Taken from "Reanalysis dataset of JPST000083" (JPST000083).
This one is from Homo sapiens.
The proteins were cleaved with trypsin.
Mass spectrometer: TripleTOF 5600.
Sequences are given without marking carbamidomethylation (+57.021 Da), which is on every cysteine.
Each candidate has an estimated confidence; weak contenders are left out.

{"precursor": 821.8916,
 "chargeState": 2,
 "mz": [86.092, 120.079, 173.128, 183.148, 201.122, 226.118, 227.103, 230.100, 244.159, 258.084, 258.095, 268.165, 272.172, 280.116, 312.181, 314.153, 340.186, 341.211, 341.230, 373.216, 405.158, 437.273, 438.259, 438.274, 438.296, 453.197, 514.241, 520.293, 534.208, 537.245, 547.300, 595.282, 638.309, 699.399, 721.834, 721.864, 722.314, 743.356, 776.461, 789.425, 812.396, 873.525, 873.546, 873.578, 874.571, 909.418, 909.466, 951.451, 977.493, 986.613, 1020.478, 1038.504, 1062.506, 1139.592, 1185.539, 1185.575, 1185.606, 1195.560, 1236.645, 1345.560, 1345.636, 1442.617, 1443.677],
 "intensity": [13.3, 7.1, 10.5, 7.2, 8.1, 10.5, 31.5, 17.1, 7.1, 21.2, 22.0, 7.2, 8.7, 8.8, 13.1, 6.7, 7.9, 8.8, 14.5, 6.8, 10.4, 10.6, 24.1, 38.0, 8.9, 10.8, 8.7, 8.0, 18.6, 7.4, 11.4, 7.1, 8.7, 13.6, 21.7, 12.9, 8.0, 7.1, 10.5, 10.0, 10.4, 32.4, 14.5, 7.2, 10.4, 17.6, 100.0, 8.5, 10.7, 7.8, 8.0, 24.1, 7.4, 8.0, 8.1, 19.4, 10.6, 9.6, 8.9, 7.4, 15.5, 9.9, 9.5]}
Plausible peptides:
* SLPCFEPYEFTPR	0.99
Modified residues: only the fixed ones; Elemental formula: C76H107N17O22S; Calculated mass: 1641.7497 Da; Protein's organism: Homo sapiens; Neutral mass: 1641.769 Da; Order taken from the database: S1-L2, P3-C4, E6-P7, Y8-E9, P12-R13
Peak annotations: y2 +PR 272.172 | y3 +T 373.216 | y4 +F 520.293 | y6 +YE 812.396 | y8 +EP 1038.504 | y9 +F 1185.575 | y11 +PC 1442.617 | y11^2+ 721.834 | b2 +SL 201.122 | y8-H2O 1020.478 | a2 173.128 | imm(F) 120.079